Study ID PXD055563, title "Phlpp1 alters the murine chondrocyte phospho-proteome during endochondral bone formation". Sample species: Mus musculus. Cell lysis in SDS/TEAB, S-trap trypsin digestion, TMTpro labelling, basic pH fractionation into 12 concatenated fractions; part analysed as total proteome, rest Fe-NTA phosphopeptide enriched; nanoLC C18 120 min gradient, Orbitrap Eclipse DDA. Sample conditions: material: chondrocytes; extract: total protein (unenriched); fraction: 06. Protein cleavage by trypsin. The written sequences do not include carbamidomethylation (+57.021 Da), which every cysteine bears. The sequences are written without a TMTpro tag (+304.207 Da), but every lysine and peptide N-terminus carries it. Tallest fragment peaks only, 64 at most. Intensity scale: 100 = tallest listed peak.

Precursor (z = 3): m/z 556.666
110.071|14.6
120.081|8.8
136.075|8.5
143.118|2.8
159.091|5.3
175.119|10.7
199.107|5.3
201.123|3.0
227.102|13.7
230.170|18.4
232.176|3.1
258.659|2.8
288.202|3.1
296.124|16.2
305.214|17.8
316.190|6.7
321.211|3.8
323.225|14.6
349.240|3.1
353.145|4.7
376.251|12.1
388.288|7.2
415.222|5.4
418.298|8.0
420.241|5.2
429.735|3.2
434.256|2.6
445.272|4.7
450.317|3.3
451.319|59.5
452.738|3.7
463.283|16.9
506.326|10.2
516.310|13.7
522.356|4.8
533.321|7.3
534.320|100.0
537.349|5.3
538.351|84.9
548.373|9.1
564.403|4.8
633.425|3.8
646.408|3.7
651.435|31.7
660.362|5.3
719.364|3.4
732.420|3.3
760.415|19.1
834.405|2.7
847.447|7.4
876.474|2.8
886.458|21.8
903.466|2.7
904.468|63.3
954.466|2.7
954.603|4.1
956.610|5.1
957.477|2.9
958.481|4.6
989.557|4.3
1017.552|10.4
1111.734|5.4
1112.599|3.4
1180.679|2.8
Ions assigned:
- 451.319: y1
- 538.351: y2
- 651.435: y3
- 376.251: b1
- 463.283: b2
- 534.320: b3
- 760.415: b5
- 847.447: b6
- 904.468: b7
- 1017.552: b8
- 633.425: y3-H2O
- 445.272: b2-H2O
- 516.310: b3-H2O
- 886.458: b7-H2O
- 506.326: a3
- 732.420: a5
- 876.474: a7
- 989.557: a8
- 199.107: int. PE-CO
- 201.123: int. LS
- 227.102: int. PE
- 305.214: whole tag
Candidate: ASAPESGLLSK - very strong
Calculated monoisotopic mass: 1666.9751 Da | Backbone bonds with an ion: 9 of 10 | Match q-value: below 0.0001 | Protein match: Isochorismatase domain-containing protein 1 (Isoc1, Q91V64) | Position in protein: 286-296 | Organism: Mus musculus | Neutral mass: 1666.976 Da | Stretches of unproven order: P4-E5